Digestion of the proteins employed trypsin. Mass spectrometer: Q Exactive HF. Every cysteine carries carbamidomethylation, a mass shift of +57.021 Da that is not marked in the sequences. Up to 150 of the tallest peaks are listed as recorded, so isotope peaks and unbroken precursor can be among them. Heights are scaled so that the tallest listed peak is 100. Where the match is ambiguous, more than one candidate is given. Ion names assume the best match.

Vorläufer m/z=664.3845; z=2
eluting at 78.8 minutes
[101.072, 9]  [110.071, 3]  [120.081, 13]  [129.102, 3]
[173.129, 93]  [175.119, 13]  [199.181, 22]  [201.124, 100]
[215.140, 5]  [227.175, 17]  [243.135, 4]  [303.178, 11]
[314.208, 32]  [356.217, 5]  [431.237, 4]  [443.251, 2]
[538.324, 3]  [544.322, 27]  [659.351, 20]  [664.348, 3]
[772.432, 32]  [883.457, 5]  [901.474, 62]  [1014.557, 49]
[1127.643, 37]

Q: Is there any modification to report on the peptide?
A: No, none to report.

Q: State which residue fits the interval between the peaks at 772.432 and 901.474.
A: The spacing comes out at 129.042. That corresponds to glutamate (E), residue mass 129.043.

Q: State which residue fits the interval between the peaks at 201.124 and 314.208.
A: Delta = 113.084; match: leucine or isoleucine (L/I) (residue mass 113.084).

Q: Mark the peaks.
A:
y1 +R 175.119
y3 +GA 303.178
y4 +Q 431.237
y5 +L 544.322
y6 +D 659.351
y7 +I 772.432
y8 +E 901.474
y9 +L 1014.557
y10 +L 1127.643
b2 +TV 201.124
b3 +L 314.208
y8-H2O 883.457
b5-H2O 538.324
a2 173.129
int. LL-CO 199.181
int. LE-CO 215.140
int. LL 227.175
int. LE 243.135
int. LLE 356.217
imm Q 101.072

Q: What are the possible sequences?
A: TVLLEIDLQGAR
Estimated probability: 99%